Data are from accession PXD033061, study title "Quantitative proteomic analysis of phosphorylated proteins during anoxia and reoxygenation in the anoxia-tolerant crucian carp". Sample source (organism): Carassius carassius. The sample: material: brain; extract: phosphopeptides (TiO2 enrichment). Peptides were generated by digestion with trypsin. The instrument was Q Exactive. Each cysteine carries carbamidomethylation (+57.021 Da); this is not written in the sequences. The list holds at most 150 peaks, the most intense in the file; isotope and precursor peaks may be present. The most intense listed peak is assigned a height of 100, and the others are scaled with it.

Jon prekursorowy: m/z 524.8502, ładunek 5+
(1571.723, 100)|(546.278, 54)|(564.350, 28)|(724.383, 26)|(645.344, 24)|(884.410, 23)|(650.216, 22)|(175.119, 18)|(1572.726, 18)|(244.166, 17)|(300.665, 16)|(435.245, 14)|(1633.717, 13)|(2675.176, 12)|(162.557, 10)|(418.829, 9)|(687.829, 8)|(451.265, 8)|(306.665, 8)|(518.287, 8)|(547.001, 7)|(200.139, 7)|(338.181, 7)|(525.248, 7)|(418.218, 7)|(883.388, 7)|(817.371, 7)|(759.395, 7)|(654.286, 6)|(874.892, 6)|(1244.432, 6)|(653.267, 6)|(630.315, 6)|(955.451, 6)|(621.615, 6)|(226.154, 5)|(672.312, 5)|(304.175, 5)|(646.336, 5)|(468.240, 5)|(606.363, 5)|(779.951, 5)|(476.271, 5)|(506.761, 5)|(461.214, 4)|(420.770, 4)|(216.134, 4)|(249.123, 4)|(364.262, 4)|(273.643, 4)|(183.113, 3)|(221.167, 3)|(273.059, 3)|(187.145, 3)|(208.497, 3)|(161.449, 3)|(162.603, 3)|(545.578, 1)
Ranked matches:
1) FRGGQVNLDMEDHRDEDFSKPK (prob. 0.90)
PTMs: none
Elemental formula: C111H170N34O38S
Mass error: +0.4 ppm
Bond coverage: 9 of 21
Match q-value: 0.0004
Measured neutral mass: 2619.215 Da
Peak identities: 244.166 is y2; 606.363 is y5; 1633.717 is y13; 817.371 is y13^2; 874.892 is y14^2; 304.175 is b2; 418.218 is b4; 546.278 is b5; 273.643 is b5^2; 645.344 is b6; 759.395 is b7; 226.154 is y2-H2O; 518.287 is a5